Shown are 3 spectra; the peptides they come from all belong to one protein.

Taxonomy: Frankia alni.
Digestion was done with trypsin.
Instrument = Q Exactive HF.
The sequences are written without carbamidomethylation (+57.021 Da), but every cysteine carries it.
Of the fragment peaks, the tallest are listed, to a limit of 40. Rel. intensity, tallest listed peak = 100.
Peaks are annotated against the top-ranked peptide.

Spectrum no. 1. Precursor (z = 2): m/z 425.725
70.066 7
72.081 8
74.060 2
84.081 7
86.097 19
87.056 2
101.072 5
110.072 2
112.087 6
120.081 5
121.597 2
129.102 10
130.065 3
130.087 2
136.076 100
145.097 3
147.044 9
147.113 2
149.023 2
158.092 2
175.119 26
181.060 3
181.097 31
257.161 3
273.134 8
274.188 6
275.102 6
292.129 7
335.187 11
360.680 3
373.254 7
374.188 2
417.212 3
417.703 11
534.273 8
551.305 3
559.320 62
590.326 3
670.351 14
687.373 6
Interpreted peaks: {"Imm-V": 72.081, "Imm-Q": 101.072, "Imm-R-NH3": 112.087, "Imm-Y": 136.076, "y1-NH3": 158.092, "y1": 175.119, "y2-NH3": 257.161, "y2": 274.188, "b2-NH3": 275.102, "b2": 292.129, "y6-H2O(2+)": 335.187, "y3": 373.254, "prec-NH3(2+)": 417.212, "y5": 559.320, "y6-NH3": 670.351, "y6": 687.373}
What it could be:
1. YQGEVVR [confident]

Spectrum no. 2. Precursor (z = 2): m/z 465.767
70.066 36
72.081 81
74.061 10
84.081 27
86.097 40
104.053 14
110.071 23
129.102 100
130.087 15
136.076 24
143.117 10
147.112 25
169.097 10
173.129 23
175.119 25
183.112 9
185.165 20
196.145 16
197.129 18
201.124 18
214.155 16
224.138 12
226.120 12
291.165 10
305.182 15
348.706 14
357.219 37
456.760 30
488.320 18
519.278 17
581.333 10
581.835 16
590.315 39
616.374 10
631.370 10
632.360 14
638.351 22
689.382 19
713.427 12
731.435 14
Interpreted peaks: {"Imm-V": 72.081, "Imm-K-NH3": 84.081, "Imm-L/I": 86.097, "y1-H2O": 129.102, "y1-NH3": 130.087, "y1": 147.112, "y2-NH3": 201.124, "a2": 214.155, "b2-H2O": 224.138, "y3": 305.182, "prec-H2O(2+)": 456.760, "y6": 590.315, "y7": 689.382}
What it could be:
1. QLVGEVSAK [confident]

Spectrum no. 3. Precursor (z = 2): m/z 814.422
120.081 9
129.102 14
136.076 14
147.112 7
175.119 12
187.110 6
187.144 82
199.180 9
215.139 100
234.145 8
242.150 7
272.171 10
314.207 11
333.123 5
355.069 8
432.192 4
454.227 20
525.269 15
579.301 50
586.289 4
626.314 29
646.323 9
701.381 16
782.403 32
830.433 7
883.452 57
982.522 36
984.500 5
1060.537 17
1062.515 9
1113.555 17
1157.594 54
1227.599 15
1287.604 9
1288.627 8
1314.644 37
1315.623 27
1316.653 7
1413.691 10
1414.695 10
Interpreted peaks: {"y1-H2O": 129.102, "Imm-Y": 136.076, "y1": 147.112, "a2": 187.144, "b2": 215.139, "y2": 234.145, "b3": 314.207, "int. SNM": 333.123, "int. VSNM": 432.192, "y4": 454.227, "y5": 525.269, "y6": 626.314, "b6": 646.323, "y8": 782.403, "y9": 883.452, "y10": 982.522, "y11": 1113.555, "b12-NH3": 1157.594, "y12": 1227.599, "y13": 1314.644, "y14": 1413.691, "y14 13C": 1414.695}
What it could be:
1. TLVSNMVTGVTAGYSK [confident]

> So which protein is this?
Large ribosomal subunit protein uL6 (rplF, Q0RRQ6).

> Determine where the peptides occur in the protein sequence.
TLVSNMVTGVTAGYSK (70-85), QLVGEVSAK (139-147), YQGEVVR (164-170).

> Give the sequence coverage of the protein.
The peptides cover 32 of the 178 residues, i.e. 18%.